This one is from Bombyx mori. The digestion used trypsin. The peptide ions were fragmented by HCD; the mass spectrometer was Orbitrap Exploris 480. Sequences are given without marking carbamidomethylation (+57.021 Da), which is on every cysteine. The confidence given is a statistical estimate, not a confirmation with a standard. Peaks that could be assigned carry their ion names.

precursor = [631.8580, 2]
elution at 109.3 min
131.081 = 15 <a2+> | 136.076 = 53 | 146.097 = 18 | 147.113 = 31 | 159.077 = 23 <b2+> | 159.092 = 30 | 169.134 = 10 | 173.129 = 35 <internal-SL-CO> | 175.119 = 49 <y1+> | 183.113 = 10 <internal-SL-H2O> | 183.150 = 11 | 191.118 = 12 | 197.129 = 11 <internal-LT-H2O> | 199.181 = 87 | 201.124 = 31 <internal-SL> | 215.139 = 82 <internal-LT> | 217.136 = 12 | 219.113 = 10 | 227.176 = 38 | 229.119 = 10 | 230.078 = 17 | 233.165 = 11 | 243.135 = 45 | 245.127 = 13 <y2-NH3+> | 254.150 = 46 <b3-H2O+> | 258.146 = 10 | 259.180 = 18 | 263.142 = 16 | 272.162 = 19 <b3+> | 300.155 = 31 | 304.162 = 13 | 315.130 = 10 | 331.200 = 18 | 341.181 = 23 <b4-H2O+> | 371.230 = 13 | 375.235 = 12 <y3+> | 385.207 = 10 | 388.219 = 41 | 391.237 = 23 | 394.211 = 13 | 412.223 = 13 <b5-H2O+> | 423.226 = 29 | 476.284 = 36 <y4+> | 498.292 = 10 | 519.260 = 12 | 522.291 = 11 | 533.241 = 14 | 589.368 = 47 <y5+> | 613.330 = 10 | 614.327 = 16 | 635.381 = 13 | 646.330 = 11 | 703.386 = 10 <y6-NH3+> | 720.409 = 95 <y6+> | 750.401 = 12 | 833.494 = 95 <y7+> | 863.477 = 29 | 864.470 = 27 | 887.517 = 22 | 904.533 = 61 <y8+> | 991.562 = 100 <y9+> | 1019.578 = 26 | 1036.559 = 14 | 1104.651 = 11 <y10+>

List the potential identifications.
  ASLSALMLTLSR, 99%

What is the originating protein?
Unconventional myosin-Va (A0A8R2LZS8), residues 647 to 658; it is shared, with other genes numbering 2.

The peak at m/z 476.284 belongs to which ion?
The annotation at m/z 476.284 is y4+, which stands for the last 4 residues (TLSR), charge 1+.

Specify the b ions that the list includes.
b2 and b3.